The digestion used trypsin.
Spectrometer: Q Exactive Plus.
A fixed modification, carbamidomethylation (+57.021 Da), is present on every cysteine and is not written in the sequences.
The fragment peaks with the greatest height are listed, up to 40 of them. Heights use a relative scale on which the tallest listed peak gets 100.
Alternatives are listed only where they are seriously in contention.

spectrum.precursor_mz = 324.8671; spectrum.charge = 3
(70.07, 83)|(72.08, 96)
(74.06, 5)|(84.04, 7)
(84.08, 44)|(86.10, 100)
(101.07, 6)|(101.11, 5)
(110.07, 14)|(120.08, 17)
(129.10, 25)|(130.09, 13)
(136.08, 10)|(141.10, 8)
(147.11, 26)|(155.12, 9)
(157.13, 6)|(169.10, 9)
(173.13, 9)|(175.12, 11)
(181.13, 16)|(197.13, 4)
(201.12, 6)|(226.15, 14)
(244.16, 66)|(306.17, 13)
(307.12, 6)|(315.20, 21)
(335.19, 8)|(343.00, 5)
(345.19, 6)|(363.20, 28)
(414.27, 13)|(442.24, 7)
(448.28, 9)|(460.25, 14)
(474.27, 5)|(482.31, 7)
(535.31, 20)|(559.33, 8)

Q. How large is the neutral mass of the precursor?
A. M = (m/z − 1.00728) × 3 = 971.579 Da.

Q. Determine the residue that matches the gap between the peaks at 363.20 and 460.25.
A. Between the peaks lies a gap of 97.05, matching proline (P), for which the residue mass is 97.05.

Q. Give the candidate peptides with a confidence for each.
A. KYAPVVAPK [99%]

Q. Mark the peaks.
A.
147.11: y1
74.06: y1²⁺
244.16: y2
315.20: y3
414.27: y4
363.20: b3
460.25: b4
559.33: b5
129.10: y1-H2O
130.09: y1-NH3
226.15: y2-H2O
345.19: b3-H2O
442.24: b4-H2O
101.11: a1
141.10: internal AP-CO
169.10: internal AP
197.13: internal PV
70.07: Imm-P
72.08: Imm-V
84.08: Imm-K-NH3
136.08: Imm-Y